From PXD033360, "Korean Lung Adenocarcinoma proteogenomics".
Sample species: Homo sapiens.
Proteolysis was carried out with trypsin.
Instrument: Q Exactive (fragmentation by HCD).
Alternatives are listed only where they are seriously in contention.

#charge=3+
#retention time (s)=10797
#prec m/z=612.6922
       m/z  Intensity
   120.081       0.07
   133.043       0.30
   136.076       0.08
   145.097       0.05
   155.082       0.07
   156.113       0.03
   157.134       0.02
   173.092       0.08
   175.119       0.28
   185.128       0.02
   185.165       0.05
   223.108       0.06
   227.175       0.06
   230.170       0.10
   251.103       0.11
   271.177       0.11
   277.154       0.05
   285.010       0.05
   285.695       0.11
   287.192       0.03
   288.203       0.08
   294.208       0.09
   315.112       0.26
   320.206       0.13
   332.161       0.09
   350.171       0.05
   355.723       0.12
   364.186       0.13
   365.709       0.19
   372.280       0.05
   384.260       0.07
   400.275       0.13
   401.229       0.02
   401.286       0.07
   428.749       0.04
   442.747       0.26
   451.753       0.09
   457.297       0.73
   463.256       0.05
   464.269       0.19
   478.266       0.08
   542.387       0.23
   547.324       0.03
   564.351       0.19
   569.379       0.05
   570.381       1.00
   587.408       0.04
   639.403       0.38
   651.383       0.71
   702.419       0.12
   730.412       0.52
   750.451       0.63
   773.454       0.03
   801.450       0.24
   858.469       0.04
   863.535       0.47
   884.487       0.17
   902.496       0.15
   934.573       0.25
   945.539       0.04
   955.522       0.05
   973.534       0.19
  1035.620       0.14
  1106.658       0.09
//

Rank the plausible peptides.
[+229.1629]-GLGLC[+57.0215]ATALVSYLIR [99%]

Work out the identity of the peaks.
133.043 → immonium C(cam)
136.076 → immonium Y
145.097 → internal AT-CO
155.082 → internal AT-H2O
157.134 → internal AL-CO
173.092 → internal AT
175.119 → y1
185.128 → internal AL
223.108 → internal SY-CO
227.175 → internal LI
230.170 → whole tag
251.103 → internal SY
271.177 → y2-NH3
277.154 → internal YL
287.192 → b1
288.203 → y2
332.161 → internal VSY-H2O
350.171 → internal VSY
364.186 → internal SYL
372.280 → a2
384.260 → y3-NH3
400.275 → b2
401.286 → y3
457.297 → b3
463.256 → internal LVSY
542.387 → a4
547.324 → y4-NH3
564.351 → y4
570.381 → b4
651.383 → y5
702.419 → a5
730.412 → b5
750.451 → y6
773.454 → a6
801.450 → b6
863.535 → y7
884.487 → b7-H2O
902.496 → b7
934.573 → y8
945.539 → a8
955.522 → b8-H2O
973.534 → b8
1035.620 → y9
1106.658 → y10

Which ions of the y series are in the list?
y1, y2, y3, y4, y5, y6, y7, y8, y9 and y10.

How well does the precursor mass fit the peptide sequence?
The calculated m/z is 612.6920, so the error is +0.3 ppm.

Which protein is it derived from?
E3 ubiquitin-protein ligase RNF213 (RNF213, Q63HN8), residues 4875 to 4889.